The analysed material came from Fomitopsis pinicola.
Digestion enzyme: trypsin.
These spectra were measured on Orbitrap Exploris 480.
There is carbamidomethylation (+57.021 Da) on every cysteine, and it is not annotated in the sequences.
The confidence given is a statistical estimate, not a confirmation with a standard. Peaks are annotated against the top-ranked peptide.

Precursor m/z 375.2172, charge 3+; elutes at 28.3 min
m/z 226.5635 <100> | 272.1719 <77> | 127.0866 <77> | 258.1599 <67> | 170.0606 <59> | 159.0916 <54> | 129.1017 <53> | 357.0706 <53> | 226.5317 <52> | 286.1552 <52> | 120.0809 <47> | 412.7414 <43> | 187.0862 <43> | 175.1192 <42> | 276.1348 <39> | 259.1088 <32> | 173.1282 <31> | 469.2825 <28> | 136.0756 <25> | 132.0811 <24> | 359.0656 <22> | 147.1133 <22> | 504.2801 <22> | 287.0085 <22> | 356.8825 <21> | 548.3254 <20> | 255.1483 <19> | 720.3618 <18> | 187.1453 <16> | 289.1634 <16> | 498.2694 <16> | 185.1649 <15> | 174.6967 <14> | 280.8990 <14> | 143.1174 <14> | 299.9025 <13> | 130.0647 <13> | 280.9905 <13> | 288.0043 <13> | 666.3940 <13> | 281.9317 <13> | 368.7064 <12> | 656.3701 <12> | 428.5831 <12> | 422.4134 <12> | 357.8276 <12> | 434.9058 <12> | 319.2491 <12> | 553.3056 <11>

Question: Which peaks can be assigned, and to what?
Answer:
175.12,y1 +R
272.17,y2 +P
498.27,y4 +PE
412.74,y7^2 +AVR
469.28,y8^2 +I
255.15,y2-NH3
368.71,y6-NH3^2
159.09,immonium W

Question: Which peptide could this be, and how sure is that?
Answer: WIAVRPEPR - 0.99

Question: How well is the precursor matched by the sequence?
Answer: theoretical_mz=375.2172; error=0.0 ppm.

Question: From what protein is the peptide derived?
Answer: Pre-mRNA-splicing factor CLF1 (DAEQUDRAFT_734050, A0A165KJX1, Daedalea quercina), residues 198 to 206 (shared; other genes: 1).